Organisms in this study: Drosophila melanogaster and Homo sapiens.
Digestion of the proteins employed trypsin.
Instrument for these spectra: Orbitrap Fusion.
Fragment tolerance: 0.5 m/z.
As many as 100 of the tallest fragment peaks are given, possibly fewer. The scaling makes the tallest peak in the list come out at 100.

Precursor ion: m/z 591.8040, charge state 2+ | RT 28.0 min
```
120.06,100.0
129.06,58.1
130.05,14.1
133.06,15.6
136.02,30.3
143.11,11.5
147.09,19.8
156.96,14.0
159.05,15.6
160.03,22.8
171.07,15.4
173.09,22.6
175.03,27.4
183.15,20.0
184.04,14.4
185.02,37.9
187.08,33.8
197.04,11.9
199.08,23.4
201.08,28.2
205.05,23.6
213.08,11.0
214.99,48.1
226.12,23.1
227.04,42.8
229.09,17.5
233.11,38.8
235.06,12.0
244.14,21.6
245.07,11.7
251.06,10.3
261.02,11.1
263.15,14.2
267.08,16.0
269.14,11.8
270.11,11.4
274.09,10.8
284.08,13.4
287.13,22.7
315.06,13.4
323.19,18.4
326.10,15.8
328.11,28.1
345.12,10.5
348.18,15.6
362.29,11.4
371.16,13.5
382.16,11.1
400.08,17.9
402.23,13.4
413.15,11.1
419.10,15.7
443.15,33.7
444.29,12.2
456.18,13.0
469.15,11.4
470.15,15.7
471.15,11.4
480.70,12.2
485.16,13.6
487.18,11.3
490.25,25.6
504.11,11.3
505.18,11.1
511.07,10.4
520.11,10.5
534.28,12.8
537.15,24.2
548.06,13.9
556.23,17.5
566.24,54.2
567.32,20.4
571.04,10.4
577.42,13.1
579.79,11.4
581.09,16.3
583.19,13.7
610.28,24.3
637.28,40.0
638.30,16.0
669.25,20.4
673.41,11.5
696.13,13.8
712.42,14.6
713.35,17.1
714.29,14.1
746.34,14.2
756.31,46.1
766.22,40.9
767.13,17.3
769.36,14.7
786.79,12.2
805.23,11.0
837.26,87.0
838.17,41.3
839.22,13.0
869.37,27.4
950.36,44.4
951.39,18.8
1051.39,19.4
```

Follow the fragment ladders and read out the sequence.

At charge 2+, a precursor m/z of 591.8040 gives a neutral mass of 1181.593 Da.

Beginning at water plus a proton (19.018), read the y ions from the C-terminus:
y1 175.03: +156.01 = R
y3 419.10: +244.07 = a gap, perhaps D + E, or F + P, or L/I + M, or M(+15.99) + P
y4 490.25: +71.15 = A
y5 637.28: +147.03 = F
y6 766.22: +128.94 = E
y7 837.26: +71.04 = A
y8 950.36: +113.10 = L/I
y9 1051.39: +101.03 = T
From the last y ion to the intact peptide (MH+): 131.21 = M

Partial sequence: MTLAEFA[244.07]R. Mass does not tell L from I, so L stands for either.

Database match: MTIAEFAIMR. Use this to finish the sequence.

The gap of 244.07 is IM, calculated 244.125.
Its calculated mass is 1181.594 Da, and the precursor gives 1181.593.

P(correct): 0.99
Fragment matches: y1 +R 175.03; y3 +IM 419.10; y4 +A 490.25; y5 +F 637.28; y6 +E 766.22; y7 +A 837.26; y8 +I 950.36; y9 +T 1051.39; b2 +MT 233.11; b2-H2O 214.99; b3-H2O 328.11; b7-H2O 746.34; a2 205.05; immonium F 120.06; y5 iso1 638.30; y6 iso1 767.13; y7 iso1 838.17; y8 iso1 951.39